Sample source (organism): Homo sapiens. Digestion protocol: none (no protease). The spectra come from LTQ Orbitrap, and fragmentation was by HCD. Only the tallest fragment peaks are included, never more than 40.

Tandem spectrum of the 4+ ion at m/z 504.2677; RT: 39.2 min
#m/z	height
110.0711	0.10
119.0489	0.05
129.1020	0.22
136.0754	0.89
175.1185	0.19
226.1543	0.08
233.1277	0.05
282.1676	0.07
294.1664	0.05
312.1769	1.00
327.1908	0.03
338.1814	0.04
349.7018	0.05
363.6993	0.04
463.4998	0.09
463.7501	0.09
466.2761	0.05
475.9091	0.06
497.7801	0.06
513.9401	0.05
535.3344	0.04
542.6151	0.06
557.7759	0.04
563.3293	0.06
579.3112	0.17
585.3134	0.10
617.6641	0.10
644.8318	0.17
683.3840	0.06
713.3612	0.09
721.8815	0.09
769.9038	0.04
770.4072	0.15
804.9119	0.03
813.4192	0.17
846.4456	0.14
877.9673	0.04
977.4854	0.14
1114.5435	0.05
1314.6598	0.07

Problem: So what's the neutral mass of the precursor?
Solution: A neutral mass of 2013.042 Da follows from (m/z − 1.00728) × 4.

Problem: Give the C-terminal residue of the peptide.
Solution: Arginine, symbol R.

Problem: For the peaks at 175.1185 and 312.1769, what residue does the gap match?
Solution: Gap of 137.0584 observed, consistent with residue mass 137.0589 for histidine (H).

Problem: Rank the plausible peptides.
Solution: YPKSLHMYANRLLDHR
Reliability: 0.99

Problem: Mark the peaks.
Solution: 312.1769 is y2+; 136.0754 is imm(Y); 175.1185 is y1+; 644.8318 is y10++; 579.3112 is y9++; 813.4192 is y13++; 617.6641 is y15+++; 110.0711 is imm(H); 585.3134 is y14+++; 713.3612 is y11++; 463.4998 is y15++++; 463.7501 is y15++++ M+1; 226.1543 is int(PK); 542.6151 is y13+++; 563.3293 is int(PKSLH); 475.9091 is y11+++; 497.7801 is y8++; 294.1664 is y2-H2O+; 233.1277 is a2+; 466.2761 is int(KSLH); 338.1814 is int(SLH); 363.6993 is b6++; 769.9038 is y12++; 327.1908 is y5++; 804.9119 is y13-NH3++